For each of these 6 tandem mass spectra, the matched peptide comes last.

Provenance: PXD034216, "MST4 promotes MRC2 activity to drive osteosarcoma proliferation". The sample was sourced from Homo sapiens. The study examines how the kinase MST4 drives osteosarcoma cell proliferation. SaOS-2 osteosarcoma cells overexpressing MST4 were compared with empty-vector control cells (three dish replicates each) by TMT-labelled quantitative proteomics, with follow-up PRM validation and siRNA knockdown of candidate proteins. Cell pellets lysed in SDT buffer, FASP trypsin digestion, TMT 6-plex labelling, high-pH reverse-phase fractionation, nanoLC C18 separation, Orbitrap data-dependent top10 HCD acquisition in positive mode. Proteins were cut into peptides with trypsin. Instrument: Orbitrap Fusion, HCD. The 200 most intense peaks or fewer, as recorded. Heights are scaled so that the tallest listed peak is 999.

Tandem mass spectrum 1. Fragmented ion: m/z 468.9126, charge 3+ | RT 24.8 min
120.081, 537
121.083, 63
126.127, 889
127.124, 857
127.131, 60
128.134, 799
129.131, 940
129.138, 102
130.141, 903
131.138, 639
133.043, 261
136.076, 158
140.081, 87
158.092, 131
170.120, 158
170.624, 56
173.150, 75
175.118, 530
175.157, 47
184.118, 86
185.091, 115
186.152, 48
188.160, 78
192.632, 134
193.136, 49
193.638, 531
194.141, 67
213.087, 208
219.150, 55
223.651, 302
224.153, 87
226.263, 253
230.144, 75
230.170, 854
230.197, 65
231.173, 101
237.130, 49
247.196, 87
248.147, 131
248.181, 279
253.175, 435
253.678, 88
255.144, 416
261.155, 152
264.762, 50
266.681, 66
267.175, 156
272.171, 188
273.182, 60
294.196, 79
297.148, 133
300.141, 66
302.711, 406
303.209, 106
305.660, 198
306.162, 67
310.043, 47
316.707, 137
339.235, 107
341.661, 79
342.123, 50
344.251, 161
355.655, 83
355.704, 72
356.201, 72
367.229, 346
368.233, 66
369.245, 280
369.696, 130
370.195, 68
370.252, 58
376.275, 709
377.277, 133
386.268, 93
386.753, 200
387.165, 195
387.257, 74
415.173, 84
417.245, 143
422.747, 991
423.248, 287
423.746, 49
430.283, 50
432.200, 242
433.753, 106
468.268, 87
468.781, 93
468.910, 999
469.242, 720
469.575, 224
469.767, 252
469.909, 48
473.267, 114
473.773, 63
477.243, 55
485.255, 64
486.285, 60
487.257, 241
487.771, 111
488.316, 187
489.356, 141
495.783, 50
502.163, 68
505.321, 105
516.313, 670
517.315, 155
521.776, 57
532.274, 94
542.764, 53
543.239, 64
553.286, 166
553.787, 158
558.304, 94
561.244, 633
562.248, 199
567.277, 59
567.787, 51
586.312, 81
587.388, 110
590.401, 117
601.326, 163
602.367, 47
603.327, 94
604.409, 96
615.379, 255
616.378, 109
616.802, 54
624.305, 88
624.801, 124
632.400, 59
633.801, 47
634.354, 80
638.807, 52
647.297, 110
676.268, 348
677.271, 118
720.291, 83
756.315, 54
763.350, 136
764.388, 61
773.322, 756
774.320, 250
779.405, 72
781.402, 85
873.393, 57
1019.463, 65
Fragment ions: 175.118 = y1, 272.171 = y2, 432.200 = y3, 561.244 = y4, 676.268 = y5, 773.322 = y6, 387.165 = y6²⁺, 1019.463 = y8, 386.268 = b1, 193.638 = b1²⁺, 267.175 = b2²⁺, 632.400 = b3, 316.707 = b3²⁺, 422.747 = b5²⁺, 567.277 = b7²⁺, 158.092 = y1-NH3, 255.144 = y2-NH3, 415.173 = y3-NH3, 543.239 = y4-H2O, 516.313 = b2-NH3, 615.379 = b3-NH3, 604.409 = a3, 468.910 = prec³⁺, 120.081 = immonium F, 133.043 = immonium C(cam), 230.170 = intact tag, 126.127 = reporter, 127.124 = reporter, 127.131 = reporter, 128.134 = reporter, 129.131 = reporter, 129.138 = reporter, 130.141 = reporter, 131.138 = reporter, 121.083 = immonium F iso1, 194.141 = b1²⁺ iso1, 231.173 = intact tag iso1, 423.248 = b5²⁺ iso1, 423.746 = b5²⁺ iso2, 469.242 = prec³⁺ iso1, 469.575 = prec³⁺ iso2, 469.909 = prec³⁺ iso3, 517.315 = b2-NH3 iso1, 562.248 = y4 iso1, 616.378 = b3-NH3 iso1, 677.271 = y5 iso1, 774.320 = y6 iso1
Interpretation: (tmt)-RFVPDEC(cam)PR
Match probability: 99%
Could also be: none found
Modified residues: a TMT 6/10/11-plex tag on the N-terminus and carbamidomethylation on C7
Calculated mass: 1403.7183 Da
Explained intensity: 59%
Cleavages seen: 8 of 8
Protein: Peptidyl-prolyl cis-trans isomerase FKBP9 (FKBP9, O95302)
Taxon: Homo sapiens

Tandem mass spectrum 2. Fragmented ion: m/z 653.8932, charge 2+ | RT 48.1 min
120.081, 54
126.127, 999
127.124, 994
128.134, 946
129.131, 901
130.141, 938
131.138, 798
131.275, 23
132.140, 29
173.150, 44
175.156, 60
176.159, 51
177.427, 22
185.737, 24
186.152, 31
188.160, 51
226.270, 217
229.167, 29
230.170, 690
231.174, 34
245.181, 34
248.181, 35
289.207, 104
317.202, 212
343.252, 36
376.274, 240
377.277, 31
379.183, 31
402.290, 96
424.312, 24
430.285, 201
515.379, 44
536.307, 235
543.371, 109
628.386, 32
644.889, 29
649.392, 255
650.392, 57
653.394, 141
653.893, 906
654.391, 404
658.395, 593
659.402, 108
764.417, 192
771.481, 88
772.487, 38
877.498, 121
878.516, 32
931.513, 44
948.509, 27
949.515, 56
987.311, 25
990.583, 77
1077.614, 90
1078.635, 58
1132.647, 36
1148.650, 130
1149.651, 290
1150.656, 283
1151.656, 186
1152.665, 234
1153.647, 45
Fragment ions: 376.274 = y1, 536.307 = y2, 649.392 = y3, 764.417 = y4, 877.498 = y5, 990.583 = y6, 317.202 = b1, 430.285 = b2, 543.371 = b3, 658.395 = b4, 771.481 = b5, 931.513 = b6, 289.207 = a1, 402.290 = a2, 515.379 = a3, 644.889 = prec-H2O²⁺, 653.893 = prec²⁺, 230.170 = intact tag, 126.127 = reporter, 127.124 = reporter, 128.134 = reporter, 129.131 = reporter, 130.141 = reporter, 131.138 = reporter, 132.140 = reporter iso1, 231.174 = intact tag iso1, 377.277 = y1 iso1, 650.392 = y3 iso1, 654.391 = prec²⁺ iso1, 659.402 = b4 iso1, 772.487 = b5 iso1
Interpretation: (tmt)-SLLDIC(cam)K(tmt)
Match probability: 99%
Could also be: none found
Modified residues: a TMT 6/10/11-plex tag on the N-terminus, carbamidomethylation on C6 and a TMT 6/10/11-plex tag on K7
Calculated mass: 1305.7732 Da
Explained intensity: 81%
Cleavages seen: 6 of 6
Protein: WASH complex subunit 4 (WASHC4, Q2M389)
Taxon: Homo sapiens

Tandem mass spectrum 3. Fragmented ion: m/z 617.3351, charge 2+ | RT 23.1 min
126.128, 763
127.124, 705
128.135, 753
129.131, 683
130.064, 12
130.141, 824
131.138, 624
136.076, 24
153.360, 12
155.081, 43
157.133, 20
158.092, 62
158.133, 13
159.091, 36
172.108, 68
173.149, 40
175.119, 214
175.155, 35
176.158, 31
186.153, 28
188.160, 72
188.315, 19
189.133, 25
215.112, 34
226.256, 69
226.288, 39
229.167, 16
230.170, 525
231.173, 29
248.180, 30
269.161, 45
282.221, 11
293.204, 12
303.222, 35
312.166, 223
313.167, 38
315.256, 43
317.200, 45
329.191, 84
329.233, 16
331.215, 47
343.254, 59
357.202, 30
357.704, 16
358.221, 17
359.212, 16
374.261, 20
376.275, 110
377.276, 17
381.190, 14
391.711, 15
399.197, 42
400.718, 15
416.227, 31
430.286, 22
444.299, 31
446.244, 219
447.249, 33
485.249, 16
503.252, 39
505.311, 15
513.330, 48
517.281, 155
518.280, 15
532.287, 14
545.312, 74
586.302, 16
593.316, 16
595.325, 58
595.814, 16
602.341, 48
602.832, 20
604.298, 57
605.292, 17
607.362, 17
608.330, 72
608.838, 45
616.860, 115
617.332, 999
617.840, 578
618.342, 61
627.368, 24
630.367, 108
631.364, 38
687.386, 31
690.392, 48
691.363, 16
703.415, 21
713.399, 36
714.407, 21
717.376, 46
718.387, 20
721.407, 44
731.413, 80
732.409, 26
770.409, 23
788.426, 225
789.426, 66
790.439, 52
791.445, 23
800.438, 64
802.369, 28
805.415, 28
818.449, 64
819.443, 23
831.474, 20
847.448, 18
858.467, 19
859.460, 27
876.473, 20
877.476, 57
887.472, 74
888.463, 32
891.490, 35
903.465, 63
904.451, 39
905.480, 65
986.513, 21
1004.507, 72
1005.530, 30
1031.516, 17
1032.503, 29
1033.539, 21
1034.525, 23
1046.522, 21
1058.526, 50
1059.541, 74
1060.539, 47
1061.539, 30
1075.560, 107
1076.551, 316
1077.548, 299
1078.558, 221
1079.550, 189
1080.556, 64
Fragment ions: 175.119 = y1, 329.191 = y3, 416.227 = y4, 503.252 = y5, 604.298 = y6, 717.376 = y7, 788.426 = y8, 903.465 = y9, 331.215 = b1, 446.244 = b2, 517.281 = b3, 630.367 = b4, 731.413 = b5, 818.449 = b6, 905.480 = b7, 1059.541 = b9, 158.092 = y1-NH3, 215.112 = y2-NH3, 312.166 = y3-NH3, 399.197 = y4-NH3, 485.249 = y5-H2O, 586.302 = y6-H2O, 770.409 = y8-H2O, 713.399 = b5-H2O, 800.438 = b6-H2O, 887.472 = b7-H2O, 303.222 = a1, 703.415 = a5, 877.476 = a7, 608.330 = prec-H2O²⁺, 617.332 = prec²⁺, 155.081 = internal PG, 230.170 = intact tag, 126.128 = reporter, 127.124 = reporter, 128.135 = reporter, 129.131 = reporter, 130.141 = reporter, 131.138 = reporter, 231.173 = intact tag iso1, 313.167 = y3-NH3 iso1, 447.249 = b2 iso1, 518.280 = b3 iso1, 608.838 = prec-H2O²⁺ iso1, 631.364 = b4 iso1, 714.407 = b5-H2O iso1, 789.426 = y8 iso1, 1060.539 = b9 iso1, 1061.539 = b9 iso2
Interpretation: (tmt)-TDALTSSPGR
Match probability: 99%
Could also be: none found
Modified residues: a TMT 6/10/11-plex tag on the N-terminus
Calculated mass: 1232.6564 Da
Explained intensity: 67%
Cleavages seen: 8 of 9
Protein: DNA replication licensing factor MCM2 (MCM2, P49736)
Taxon: Homo sapiens

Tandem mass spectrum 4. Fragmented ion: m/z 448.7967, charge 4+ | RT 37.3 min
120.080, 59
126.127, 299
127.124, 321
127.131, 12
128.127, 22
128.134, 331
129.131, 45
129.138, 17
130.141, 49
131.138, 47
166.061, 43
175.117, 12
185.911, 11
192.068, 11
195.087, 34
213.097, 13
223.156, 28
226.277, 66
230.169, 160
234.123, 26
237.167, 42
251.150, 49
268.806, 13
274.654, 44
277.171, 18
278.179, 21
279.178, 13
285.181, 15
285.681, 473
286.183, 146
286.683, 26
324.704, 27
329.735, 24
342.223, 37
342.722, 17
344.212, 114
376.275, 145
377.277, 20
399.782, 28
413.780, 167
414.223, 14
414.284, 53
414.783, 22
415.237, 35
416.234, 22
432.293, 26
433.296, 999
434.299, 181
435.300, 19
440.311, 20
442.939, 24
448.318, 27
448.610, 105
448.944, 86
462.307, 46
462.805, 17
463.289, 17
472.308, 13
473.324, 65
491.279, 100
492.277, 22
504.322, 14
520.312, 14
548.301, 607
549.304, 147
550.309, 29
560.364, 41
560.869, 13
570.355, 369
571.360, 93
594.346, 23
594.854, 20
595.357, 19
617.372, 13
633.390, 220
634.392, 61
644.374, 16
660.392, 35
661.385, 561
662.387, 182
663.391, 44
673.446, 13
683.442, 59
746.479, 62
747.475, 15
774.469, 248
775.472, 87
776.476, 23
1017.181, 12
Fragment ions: 376.275 = y1, 473.324 = y2, 237.167 = y2²⁺, 560.364 = y3, 673.446 = y4, 329.735 = b2²⁺, 413.780 = b4²⁺, 462.307 = b5²⁺, 230.169 = intact tag, 126.127 = reporter, 127.124 = reporter, 127.131 = reporter, 128.127 = reporter, 128.134 = reporter, 129.131 = reporter, 129.138 = reporter, 130.141 = reporter, 131.138 = reporter, 377.277 = y1 iso1, 414.284 = b4²⁺ iso1, 414.783 = b4²⁺ iso2, 462.805 = b5²⁺ iso1
Interpretation: (tmt)-K(tmt)APAPPVLSPK(tmt)
Match probability: 90%
Could also be: none found
Modified residues: a TMT 6/10/11-plex tag on the N-terminus, a TMT 6/10/11-plex tag on K1 and a TMT 6/10/11-plex tag on K11
Calculated mass: 1791.1591 Da
Explained intensity: 24%
Cleavages seen: 7 of 10
Protein: EH domain-binding protein 1 (EHBP1, Q8NDI1)
Taxon: Homo sapiens

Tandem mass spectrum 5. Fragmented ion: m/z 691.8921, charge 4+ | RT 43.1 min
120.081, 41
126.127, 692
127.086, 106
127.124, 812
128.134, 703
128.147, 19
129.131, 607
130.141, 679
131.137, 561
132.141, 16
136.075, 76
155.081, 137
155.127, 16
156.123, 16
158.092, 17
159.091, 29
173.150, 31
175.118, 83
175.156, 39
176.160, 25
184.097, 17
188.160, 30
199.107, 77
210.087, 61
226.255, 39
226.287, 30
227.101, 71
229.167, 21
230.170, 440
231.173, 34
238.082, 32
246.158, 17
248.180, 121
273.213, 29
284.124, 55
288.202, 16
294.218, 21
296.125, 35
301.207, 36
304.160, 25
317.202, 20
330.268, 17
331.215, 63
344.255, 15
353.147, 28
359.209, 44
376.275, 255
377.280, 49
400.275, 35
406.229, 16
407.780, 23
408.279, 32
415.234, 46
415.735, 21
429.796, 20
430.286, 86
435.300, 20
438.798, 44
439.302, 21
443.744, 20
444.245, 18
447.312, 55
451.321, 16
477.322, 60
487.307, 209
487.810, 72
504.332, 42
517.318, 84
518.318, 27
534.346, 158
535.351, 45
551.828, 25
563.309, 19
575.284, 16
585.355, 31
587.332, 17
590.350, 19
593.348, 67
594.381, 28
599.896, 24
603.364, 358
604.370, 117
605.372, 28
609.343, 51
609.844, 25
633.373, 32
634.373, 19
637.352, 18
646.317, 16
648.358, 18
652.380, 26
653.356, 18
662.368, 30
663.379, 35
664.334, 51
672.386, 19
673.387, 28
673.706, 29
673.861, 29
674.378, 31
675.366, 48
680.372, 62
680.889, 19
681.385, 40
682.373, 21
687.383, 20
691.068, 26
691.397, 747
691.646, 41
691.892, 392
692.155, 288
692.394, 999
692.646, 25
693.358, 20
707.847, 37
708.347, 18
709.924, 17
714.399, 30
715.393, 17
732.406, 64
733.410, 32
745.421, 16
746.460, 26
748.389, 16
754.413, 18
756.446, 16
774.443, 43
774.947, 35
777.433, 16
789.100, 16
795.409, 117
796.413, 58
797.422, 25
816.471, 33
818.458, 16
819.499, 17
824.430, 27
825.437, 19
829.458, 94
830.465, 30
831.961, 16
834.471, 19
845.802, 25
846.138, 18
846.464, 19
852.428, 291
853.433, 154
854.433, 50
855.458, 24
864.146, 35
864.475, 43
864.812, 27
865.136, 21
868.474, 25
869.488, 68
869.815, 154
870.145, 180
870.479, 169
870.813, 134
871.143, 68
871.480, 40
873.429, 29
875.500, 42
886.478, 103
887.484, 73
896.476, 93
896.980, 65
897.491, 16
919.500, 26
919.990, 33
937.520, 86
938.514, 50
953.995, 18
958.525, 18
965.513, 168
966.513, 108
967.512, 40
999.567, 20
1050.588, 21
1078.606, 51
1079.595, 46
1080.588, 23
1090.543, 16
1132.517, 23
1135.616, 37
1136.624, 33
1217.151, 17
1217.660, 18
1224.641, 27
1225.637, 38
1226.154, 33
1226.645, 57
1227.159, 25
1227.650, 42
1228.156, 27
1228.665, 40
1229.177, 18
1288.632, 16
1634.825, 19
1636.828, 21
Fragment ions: 376.275 = y1, 504.332 = y2, 633.373 = y3, 746.460 = y4, 875.500 = y5, 709.924 = y7²⁺, 774.443 = y8²⁺, 831.961 = y9²⁺, 896.476 = y10²⁺, 953.995 = y11²⁺, 789.100 = y13³⁺, 301.207 = b1, 400.275 = b2, 429.796 = b4²⁺, 487.307 = b5²⁺, 551.828 = b6²⁺, 609.343 = b7²⁺, 673.861 = b8²⁺, 673.706 = b11³⁺, 754.413 = b13³⁺, 273.213 = a1, 687.383 = prec-H2O⁴⁺, 691.892 = prec⁴⁺, 159.091 = immonium W, 230.170 = intact tag, 126.127 = reporter, 127.124 = reporter, 128.134 = reporter, 129.131 = reporter, 130.141 = reporter, 131.137 = reporter, 132.141 = reporter iso1, 231.173 = intact tag iso1, 377.280 = y1 iso1, 487.810 = b5²⁺ iso1, 609.844 = b7²⁺ iso1, 634.373 = y3 iso1, 774.947 = y8²⁺ iso1, 896.980 = y10²⁺ iso1
Interpretation: (tmt)-AVTK(tmt)DEDEWK(tmt)ELEQK(tmt)
Match probability: 99%
Could also be: none found
Modified residues: a TMT 6/10/11-plex tag on the N-terminus, a TMT 6/10/11-plex tag on K4, a TMT 6/10/11-plex tag on K10 and a TMT 6/10/11-plex tag on K15
Calculated mass: 2763.5466 Da
Explained intensity: 41%
Cleavages seen: 12 of 14
Protein: Protein CDV3 homolog (CDV3, Q9UKY7)
Taxon: Homo sapiens

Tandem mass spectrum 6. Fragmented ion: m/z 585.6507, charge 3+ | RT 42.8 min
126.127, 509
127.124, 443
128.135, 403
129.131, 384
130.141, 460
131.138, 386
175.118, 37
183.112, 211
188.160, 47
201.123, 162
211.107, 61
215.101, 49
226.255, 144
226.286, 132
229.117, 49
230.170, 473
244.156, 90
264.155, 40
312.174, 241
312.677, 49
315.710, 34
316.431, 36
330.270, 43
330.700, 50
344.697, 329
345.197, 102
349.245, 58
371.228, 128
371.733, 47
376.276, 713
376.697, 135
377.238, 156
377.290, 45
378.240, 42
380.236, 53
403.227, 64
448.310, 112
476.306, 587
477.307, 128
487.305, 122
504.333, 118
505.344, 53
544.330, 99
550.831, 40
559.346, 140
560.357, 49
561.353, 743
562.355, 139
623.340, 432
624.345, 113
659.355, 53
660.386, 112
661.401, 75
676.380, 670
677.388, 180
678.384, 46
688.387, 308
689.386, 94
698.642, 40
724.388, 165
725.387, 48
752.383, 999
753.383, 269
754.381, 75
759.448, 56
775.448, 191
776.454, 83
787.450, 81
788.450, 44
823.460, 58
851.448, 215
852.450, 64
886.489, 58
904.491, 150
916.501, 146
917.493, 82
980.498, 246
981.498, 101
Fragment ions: 376.276 = y1, 504.333 = y2, 561.353 = y3, 676.380 = y4, 775.448 = y5, 904.491 = y6, 377.238 = b1, 476.306 = b2, 623.340 = b3, 752.383 = b4, 851.448 = b5, 980.498 = b6, 487.305 = y2-NH3, 244.156 = y2-NH3²⁺, 544.330 = y3-NH3, 659.355 = y4-NH3, 559.346 = b3-CH4SO, 688.387 = b4-CH4SO, 787.450 = b5-CH4SO, 916.501 = b6-CH4SO, 349.245 = a1, 448.310 = a2, 724.388 = a4, 823.460 = a5, 201.123 = internal EV-CO, 211.107 = internal EV-H2O, 215.101 = internal VD, 229.117 = internal EV, 230.170 = intact tag, 126.127 = reporter, 127.124 = reporter, 128.135 = reporter, 129.131 = reporter, 130.141 = reporter, 131.138 = reporter, 378.240 = b1 iso1, 477.307 = b2 iso1, 562.355 = y3 iso1, 624.345 = b3 iso1, 677.388 = y4 iso1, 689.386 = b4-CH4SO iso1, 725.387 = a4 iso1, 753.383 = b4 iso1, 754.381 = b4 iso2, 776.454 = y5 iso1, 788.450 = b5-CH4SO iso1, 852.450 = b5 iso1, 981.498 = b6 iso1
Interpretation: (tmt)-FVM(ox)EVEVDGQK(tmt)
Match probability: 99%
Could also be: none found
Modified residues: a TMT 6/10/11-plex tag on the N-terminus, oxidation on M3 and a TMT 6/10/11-plex tag on K11
Calculated mass: 1753.9326 Da
Explained intensity: 82%
Cleavages seen: 10 of 10